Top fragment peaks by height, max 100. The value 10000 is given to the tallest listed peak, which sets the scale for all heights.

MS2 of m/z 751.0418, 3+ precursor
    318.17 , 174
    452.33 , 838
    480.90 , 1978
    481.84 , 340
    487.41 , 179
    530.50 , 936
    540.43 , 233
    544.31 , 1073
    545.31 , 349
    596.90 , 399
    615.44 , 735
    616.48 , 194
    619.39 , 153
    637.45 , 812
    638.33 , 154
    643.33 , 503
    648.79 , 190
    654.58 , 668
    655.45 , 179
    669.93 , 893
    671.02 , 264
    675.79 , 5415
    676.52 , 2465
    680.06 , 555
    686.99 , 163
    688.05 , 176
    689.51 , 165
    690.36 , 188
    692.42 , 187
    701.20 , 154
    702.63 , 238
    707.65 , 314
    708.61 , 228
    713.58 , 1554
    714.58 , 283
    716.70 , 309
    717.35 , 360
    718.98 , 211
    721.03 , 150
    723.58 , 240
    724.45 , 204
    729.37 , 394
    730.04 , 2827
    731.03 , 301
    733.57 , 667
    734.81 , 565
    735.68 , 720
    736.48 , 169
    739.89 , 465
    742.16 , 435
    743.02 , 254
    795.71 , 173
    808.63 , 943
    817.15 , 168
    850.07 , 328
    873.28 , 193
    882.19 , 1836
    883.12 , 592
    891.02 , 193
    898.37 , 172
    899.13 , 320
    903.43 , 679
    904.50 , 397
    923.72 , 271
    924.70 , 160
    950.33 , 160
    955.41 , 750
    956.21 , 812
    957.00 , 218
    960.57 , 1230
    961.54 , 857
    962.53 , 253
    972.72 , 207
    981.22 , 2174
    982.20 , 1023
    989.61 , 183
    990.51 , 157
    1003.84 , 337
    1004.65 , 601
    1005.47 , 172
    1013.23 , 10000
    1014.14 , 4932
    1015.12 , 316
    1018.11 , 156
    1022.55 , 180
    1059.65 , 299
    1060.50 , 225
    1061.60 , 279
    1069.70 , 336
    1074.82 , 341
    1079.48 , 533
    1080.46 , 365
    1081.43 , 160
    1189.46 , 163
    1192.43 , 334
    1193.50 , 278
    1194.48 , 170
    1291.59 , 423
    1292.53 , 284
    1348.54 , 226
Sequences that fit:
1) LIDM(ox)M(ox)EQEGLVGPYVGSKPR, probability 0.99
Chemical formula: C97H159N25O32S2
Monoisotopic mass: 2250.1024 Da
Mass error: +0.5 ppm
Explained intensity: 52%
Bond coverage: 13 of 19
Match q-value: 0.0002
Neutral mass: 2250.104 Da
Order not fixed by the main ion series: E6-Q7, P13-Y14, G16-R20
Ions assigned: 1013.23 = y18 2+, 675.79 = y18 3+, 480.90 = y9 2+, 882.19 = y16 2+, 713.58 = y19 3+, 960.57 = y9, 544.31 = y5, 808.63 = y15 2+, 530.50 = y10 2+, 961.54 = y9 iso1, 452.33 = y8 2+, 637.45 = b11-H2O 2+ or y17 3+, 955.41 = y17 2+, 615.44 = y12 2+, 903.43 = y8, 680.06 = y13 2+, 1079.48 = b9, 643.33 = y6, 1291.59 = b11, 596.90 = b10 2+, 904.50 = y8 iso1, 1080.46 = b9 iso1, 545.31 = y5 iso1, 1069.70 = y19 2+, 1192.43 = b10, 1059.65 = y10, 1292.53 = b11 iso1, 1193.50 = b10 iso1, 1348.54 = b12, 1060.50 = y10 iso1

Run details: Sample conditions: run type: fraction series; organism: Methanosaeta and Candidatus Velamenicoccus archaeovorus (enrichment culture); material: cells; medium: methanogenic medium with limonene as carbon source; extract: 10 000 S pellet (10kS cells); fraction: gel slice 04. Enzymatic digestion was performed using trypsin. Instrument = LTQ Orbitrap Velos; fragmentation = CID. Low-resolution MS/MS; allow 0.5 m/z on fragment masses.